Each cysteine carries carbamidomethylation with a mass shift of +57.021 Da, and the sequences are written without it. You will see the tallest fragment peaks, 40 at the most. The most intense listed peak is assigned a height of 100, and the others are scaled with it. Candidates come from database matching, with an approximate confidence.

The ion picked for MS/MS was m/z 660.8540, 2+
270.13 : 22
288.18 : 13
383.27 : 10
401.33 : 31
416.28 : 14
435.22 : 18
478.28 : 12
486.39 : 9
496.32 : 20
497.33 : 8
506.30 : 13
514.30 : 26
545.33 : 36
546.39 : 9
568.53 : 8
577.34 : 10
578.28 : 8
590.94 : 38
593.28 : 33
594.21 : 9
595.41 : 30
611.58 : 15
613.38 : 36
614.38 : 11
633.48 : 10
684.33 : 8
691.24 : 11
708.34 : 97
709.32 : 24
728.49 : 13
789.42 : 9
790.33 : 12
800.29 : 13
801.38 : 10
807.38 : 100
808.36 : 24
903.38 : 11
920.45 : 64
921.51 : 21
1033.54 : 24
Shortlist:
1. SSIILVDSANSSK: confident
Molecular formula: C55H97N15O22 | Precursor error: +0.1 ppm | Explained intensity: 77% | Measured neutral mass: 1319.693 Da | Residues whose order the peaks leave open: S1-I3, N10-K13
What each peak is: 435.22 -> y4+; 506.30 -> y5+; 593.28 -> y6+; 708.34 -> y7+; 807.38 -> y8+; 920.45 -> y9+; 1033.54 -> y10+; 288.18 -> b3+; 401.33 -> b4+; 514.30 -> b5+; 613.38 -> b6+; 728.49 -> b7+; 691.24 -> y7-NH3+; 789.42 -> y8-H2O+; 790.33 -> y8-NH3+; 270.13 -> b3-H2O+; 383.27 -> b4-H2O+; 496.32 -> b5-H2O+; 595.41 -> b6-H2O+; 486.39 -> a5+; 497.33 -> b5-H2O+ iso1; 594.21 -> y6+ iso1; 614.38 -> b6+ iso1; 709.32 -> y7+ iso1; 808.36 -> y8+ iso1; 921.51 -> y9+ iso1

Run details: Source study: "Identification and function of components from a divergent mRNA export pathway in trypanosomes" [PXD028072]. Source species: Trypanosoma cruzi Dm28c. Recorded for this sample: strain: Dm28c; genotype: wild type. Proteins were proteolysed with trypsin. Mass spectrometer used: LTQ Orbitrap XL ETD. Fragments were measured at unit resolution, so match them within 0.5 m/z.